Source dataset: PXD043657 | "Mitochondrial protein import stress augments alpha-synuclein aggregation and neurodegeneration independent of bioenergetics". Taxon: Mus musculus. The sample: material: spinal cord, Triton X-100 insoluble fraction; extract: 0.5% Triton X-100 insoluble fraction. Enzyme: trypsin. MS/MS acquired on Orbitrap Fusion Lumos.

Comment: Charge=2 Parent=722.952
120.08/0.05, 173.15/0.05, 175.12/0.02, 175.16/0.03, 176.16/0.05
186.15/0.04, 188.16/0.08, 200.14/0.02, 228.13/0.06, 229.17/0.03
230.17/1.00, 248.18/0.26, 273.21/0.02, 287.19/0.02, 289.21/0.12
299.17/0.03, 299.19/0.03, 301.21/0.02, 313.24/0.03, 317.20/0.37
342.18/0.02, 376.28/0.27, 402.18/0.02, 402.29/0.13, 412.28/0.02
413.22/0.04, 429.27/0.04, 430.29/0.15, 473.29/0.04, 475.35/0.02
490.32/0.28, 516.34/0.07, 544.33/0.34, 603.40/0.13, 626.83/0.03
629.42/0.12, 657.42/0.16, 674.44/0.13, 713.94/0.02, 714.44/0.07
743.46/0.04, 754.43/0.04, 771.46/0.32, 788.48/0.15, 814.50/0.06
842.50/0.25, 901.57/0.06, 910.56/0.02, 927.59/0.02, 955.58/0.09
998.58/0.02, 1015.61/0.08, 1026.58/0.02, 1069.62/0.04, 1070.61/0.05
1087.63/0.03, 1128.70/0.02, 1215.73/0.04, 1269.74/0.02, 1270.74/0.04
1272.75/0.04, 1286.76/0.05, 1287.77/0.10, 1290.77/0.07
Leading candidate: [TMT6plex]-SINLNAINK[TMT6plex] (confidence 99%)
Theoretical neutral mass: 1443.8815 Da | Share of listed intensity explained: 78% | Cleavages seen: 8 of 8 | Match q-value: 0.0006 | Residues the ladder does not order: none
Explained peaks:
200.14  int. IN-CO
228.13  int. IN
230.17  intact tag
289.21  a1
299.17  int. LNA
317.20  b1
342.18  int. NLN
376.28  y1
402.29  a2
412.28  b2-H2O
413.22  int. NLNA
430.29  b2
473.29  y2-NH3
490.32  y2
516.34  a3
544.33  b3
603.40  y3
629.42  a4
657.42  b4
674.44  y4
713.94  prec-H2O^2
714.44  prec-NH3^2
743.46  a5
754.43  b5-NH3
771.46  b5
788.48  y5
814.50  a6
842.50  b6
901.57  y6
927.59  a7
955.58  b7
998.58  y7-NH3
1015.61  y7
1069.62  b8
1128.70  y8